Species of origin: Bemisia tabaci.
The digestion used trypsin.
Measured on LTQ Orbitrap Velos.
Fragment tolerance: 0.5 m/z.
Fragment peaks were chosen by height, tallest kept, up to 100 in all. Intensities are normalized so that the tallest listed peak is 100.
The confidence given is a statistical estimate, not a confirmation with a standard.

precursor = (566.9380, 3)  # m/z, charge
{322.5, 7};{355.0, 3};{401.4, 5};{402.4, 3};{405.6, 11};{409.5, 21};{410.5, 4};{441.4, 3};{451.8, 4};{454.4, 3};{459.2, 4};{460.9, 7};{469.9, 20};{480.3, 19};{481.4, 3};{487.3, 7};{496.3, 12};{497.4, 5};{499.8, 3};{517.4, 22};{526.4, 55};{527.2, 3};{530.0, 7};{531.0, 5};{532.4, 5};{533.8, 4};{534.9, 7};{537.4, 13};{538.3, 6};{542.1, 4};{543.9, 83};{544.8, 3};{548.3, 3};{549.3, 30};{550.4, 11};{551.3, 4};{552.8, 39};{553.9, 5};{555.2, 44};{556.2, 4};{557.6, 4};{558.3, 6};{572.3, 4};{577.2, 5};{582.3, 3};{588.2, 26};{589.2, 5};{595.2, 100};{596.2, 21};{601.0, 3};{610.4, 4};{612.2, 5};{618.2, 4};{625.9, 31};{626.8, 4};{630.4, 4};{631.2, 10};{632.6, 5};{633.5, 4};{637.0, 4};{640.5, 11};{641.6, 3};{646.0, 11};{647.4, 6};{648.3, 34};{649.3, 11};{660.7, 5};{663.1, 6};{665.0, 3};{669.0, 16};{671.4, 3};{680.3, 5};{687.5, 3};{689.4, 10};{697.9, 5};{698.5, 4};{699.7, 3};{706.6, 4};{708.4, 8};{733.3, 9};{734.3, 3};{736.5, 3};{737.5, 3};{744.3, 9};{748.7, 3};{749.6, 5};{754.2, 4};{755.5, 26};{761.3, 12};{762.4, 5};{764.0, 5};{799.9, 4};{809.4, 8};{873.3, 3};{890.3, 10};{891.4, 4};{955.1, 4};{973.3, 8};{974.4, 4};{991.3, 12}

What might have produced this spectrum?
GNDDFVLETLDASFR, 0.99

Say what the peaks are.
{"595.2": "y5", "543.9": "b10-H2O++", "526.4": "y9++", "552.8": "b10++", "648.3": "b6", "549.3": "b5", "755.5": "y13-H2O++", "517.4": "y9-H2O++", "409.5": "y3", "596.2": "y5 isotope", "469.9": "y8++", "480.3": "y4", "991.3": "b9", "496.3": "b9++", "761.3": "b7", "640.5": "y11-H2O++", "550.4": "b5 isotope", "405.6": "y7++", "646.0": "b12++", "689.4": "b13++", "890.3": "b8", "631.2": "b6-NH3", "809.4": "y7", "708.4": "y6", "762.4": "b7 isotope", "891.4": "b8 isotope", "410.5": "y3 isotope", "481.4": "y4 isotope"}

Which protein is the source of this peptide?
Translocon-associated protein subunit alpha (BEMITA_LOCUS3858, A0A9P0A742), residues 103 to 117.

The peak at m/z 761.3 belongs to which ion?
You are looking at b7 at m/z 761.3, which corresponds to the first 7 residues (GNDDFVL), charge 1+.